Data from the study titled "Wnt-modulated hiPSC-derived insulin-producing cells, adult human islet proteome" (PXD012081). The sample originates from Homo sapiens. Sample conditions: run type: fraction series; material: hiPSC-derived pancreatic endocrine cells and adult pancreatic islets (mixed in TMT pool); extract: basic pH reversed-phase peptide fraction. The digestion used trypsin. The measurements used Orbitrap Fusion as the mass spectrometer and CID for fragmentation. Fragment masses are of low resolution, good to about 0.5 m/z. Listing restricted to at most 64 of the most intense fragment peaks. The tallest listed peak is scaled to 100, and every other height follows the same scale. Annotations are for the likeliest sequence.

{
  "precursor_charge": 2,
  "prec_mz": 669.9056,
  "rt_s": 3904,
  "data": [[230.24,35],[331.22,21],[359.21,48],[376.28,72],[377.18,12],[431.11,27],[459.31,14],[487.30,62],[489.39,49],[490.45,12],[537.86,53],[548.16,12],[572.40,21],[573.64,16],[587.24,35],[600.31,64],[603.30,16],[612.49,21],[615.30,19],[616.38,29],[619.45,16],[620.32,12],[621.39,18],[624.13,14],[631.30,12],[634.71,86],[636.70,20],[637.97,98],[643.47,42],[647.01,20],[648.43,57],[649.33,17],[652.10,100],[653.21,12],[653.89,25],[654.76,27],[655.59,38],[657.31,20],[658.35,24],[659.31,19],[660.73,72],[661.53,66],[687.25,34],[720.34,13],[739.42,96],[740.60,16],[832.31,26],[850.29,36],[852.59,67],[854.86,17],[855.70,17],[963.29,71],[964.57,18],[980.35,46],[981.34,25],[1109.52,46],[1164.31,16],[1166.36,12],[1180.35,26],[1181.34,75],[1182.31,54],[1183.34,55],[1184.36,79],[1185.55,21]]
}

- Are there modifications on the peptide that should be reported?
  Yes, it has a TMT 6/10/11-plex tag on the N-terminus and a TMT 6/10/11-plex tag on K7.

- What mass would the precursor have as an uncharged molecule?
  Applying (m/z − 1.00728) × 2 yields 1337.797 Da.

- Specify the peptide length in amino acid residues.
  7 residues long.

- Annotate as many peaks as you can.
  376.28 [y1 +K[TMT6plex]], 489.39 [y2 +L], 739.42 [y4 +SY], 852.59 [y5 +L], 980.35 [y6 +Q], 359.21 [b1 +[TMT6plex]-E], 487.30 [b2 +Q], 600.31 [b3 +L], 687.25 [b4 +S], 850.29 [b5 +Y], 832.31 [b5-H2O], 331.22 [a1], 459.31 [a2], 572.40 [a3], 660.73 [prec-H2O^2], 377.18 [y1 M+1], 490.45 [y2 M+1], 740.60 [y4 M+1], 981.34 [y6 M+1]

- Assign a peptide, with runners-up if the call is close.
  [TMT6plex]-EQLSYLK[TMT6plex]
Confidence: 99%

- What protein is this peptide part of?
  Cysteine-rich protein 2-binding protein (KAT14, Q9H8E8), residues 91 to 97.

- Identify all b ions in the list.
  b1, b2, b3, b4 and b5.

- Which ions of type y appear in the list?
  y1, y2, y4, y5 and y6.

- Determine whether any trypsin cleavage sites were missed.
  Missed sites: 0.